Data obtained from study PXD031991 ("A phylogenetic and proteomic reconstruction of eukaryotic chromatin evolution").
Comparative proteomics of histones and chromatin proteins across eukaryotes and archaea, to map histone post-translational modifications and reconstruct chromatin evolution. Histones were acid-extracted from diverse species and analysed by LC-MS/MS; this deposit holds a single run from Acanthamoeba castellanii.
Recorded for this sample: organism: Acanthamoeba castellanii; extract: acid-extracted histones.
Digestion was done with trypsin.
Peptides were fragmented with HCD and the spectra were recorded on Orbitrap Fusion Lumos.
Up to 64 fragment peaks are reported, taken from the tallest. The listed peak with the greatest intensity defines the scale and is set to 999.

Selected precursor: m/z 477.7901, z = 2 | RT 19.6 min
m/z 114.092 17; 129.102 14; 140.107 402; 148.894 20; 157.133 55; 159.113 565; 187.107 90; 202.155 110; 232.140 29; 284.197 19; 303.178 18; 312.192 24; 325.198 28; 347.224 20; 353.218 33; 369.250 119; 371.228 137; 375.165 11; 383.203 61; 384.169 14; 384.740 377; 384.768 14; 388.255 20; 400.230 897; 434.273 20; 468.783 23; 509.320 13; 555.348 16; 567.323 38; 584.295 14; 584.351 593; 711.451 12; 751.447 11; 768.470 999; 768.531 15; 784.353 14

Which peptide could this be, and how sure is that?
{"SVK[Propionyl]K[Propionyl]PARG": 0.90}

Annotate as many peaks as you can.
m/z 768.470: y6
m/z 400.230: y4
m/z 584.351: y5
m/z 159.113: a2
m/z 384.740: y6 2+
m/z 371.228: b3
m/z 369.250: int K[Propionyl]K[Propionyl]
m/z 187.107: b2
m/z 383.203: y4-NH3
m/z 567.323: y5-NH3
m/z 353.218: b3-H2O
m/z 232.140: y2
m/z 325.198: int PAR
m/z 468.783: prec-H2O 2+
m/z 434.273: y7 2+
m/z 284.197: int VK[Propionyl]
m/z 303.178: y3
m/z 555.348: b4
m/z 509.320: int K[Propionyl]PAR
m/z 751.447: y6-NH3

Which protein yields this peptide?
Uncharacterized protein (NVIE_021810, A0A060HSL5, Nitrososphaera viennensis), residues 222 to 229.

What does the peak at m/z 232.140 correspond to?
m/z 232.140 is assigned as y2, that is, the last 2 residues (RG), charge 1+.

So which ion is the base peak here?
m/z 768.470 corresponds to y6, i.e. the last 6 residues (KKPARG), charge 1+.